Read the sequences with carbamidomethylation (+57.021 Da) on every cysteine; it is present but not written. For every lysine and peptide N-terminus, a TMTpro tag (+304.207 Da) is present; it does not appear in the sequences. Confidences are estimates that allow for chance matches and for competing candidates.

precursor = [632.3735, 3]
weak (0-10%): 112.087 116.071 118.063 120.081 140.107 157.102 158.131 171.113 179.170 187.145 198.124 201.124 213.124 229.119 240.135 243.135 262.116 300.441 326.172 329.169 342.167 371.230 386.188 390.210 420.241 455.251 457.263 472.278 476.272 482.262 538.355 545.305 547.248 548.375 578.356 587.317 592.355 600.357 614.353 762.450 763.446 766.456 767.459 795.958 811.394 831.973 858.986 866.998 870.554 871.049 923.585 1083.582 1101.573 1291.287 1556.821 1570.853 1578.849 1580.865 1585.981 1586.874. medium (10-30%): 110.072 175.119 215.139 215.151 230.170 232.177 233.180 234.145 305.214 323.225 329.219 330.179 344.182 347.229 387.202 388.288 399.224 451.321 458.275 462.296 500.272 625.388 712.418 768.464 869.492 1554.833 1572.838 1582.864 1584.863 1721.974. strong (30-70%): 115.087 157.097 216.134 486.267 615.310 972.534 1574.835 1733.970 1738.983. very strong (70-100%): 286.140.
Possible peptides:
1. GKEPYSSSK [strong, 90%]
Mods: only the fixed ones | Elemental formula: C66[13C]21H142N14[15N]6O25 | Theoretical neutral mass: 1894.0982 Da | Mass error: +0.3 ppm | Explained intensity: 10% | Cleavages seen: 6 of 8 | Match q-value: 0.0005 | Protein match: 3-keto-steroid reductase/17-beta-hydroxysteroid dehydrogenase 7 (HSD17B7, P56937) | Location: 189-197 | Order not shown by the fragments: G1-K2, P4-Y5
Peaks accounted for: y1 at 451.321, y2 at 538.355, y3 at 625.388, y4 at 712.418, y6 at 972.534, y7 at 1101.573, b3 at 923.585, b3^2 at 462.296, b5^2 at 592.355, intact tag at 305.214

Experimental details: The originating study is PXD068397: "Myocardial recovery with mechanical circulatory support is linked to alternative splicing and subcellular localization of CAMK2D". The sample is from Homo sapiens. The protein sample was treated with trypsin for digestion. Recorded on Q Exactive HF-X. These are deconvoluted peaks, so an ion of higher charge, the precursor included, can appear at its 1+ m/z.